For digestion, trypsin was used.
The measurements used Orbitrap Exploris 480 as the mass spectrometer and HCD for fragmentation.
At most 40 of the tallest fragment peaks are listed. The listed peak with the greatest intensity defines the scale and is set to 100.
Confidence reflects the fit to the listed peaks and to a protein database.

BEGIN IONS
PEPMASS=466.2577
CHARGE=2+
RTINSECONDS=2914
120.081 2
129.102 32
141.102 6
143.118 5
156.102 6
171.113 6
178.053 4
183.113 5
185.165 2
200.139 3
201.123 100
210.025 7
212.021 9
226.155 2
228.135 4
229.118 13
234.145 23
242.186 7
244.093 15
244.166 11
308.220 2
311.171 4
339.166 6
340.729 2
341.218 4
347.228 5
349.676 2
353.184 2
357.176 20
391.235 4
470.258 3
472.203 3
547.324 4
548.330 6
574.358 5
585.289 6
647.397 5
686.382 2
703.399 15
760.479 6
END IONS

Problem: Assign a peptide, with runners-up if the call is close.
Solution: DIENLIKS (confidence 0.98)

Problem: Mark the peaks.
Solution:
| m/z | ion |
|---|---|
| 200.139 | int(NL-CO) |
| 201.123 | a2 |
| 228.135 | int(NL) |
| 229.118 | b2 |
| 234.145 | y2 |
| 242.186 | int(IK) |
| 244.093 | int(EN) |
| 339.166 | int(IEN-H2O) |
| 341.218 | int(NLI) |
| 347.228 | y3 |
| 357.176 | int(IEN) |
| 470.258 | int(IENL) |
| 472.203 | b4 |
| 574.358 | y5 |
| 585.289 | b5 |
| 703.399 | y6 |

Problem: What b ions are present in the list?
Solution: b2, b4 and b5.

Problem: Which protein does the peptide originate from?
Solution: Beta-conglycinin alpha' subunit (CG-1, P11827, Glycine max), residues 581 to 588; number of other genes with the same peptide: 4.

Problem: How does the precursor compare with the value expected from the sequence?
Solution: The m/z calculates to 466.2584, so the error is -1.5 ppm.

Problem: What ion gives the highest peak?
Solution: m/z 201.123 is a2: the first 2 residues (DI), charge 1+, minus CO.